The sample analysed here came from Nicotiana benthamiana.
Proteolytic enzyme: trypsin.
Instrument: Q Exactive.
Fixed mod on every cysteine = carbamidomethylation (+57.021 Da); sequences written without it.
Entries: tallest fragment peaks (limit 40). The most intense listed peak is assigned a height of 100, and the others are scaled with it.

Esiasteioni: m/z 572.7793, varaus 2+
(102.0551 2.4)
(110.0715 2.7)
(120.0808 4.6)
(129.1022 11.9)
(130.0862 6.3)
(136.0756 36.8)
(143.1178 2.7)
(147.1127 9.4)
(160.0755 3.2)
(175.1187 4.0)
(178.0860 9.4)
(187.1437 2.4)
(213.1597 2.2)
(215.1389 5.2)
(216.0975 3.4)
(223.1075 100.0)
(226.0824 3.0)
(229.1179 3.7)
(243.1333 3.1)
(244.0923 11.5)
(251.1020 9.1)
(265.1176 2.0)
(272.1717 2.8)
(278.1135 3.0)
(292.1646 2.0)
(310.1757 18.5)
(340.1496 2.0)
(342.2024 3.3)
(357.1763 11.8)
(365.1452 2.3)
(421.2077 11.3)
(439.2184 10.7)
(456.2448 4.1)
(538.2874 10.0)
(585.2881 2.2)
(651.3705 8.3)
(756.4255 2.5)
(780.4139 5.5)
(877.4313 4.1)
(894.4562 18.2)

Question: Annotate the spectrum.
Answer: 223.1075 (a2); 136.0756 (immonium Y); 310.1757 (y2); 894.4562 (y7); 129.1022 (y1-H2O); 357.1763 (int. NEL); 244.0923 (int. NE); 421.2077 (y3-H2O); 439.2184 (y3); 538.2874 (y4); 147.1127 (y1); 251.1020 (b2); 651.3705 (y5); 130.0862 (y1-NH3); 780.4139 (y6); 215.1389 (int. EL-CO); 877.4313 (y7-NH3); 456.2448 (int. NELV); 229.1179 (int. VE); 216.0975 (int. NE-CO); 342.2024 (int. ELV); 243.1333 (int. EL); 278.1135 (int. YN); 226.0824 (int. NE-H2O); 102.0551 (immonium E); 365.1452 (b3); 213.1597 (int. LV); 292.1646 (y2-H2O)

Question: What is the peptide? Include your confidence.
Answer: SYNELVEYK - 99%

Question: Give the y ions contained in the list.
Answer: y1, y2, y3, y4, y5, y6 and y7.

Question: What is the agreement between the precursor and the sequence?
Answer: The expected m/z is 572.7797, making the error -0.7 ppm.

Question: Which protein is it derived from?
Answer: V-type proton ATPase subunit a (LOC104234171, A0A1U7XGE0, Nicotiana sylvestris), residues 129 to 137 (not unique: other genes encoding it, 1).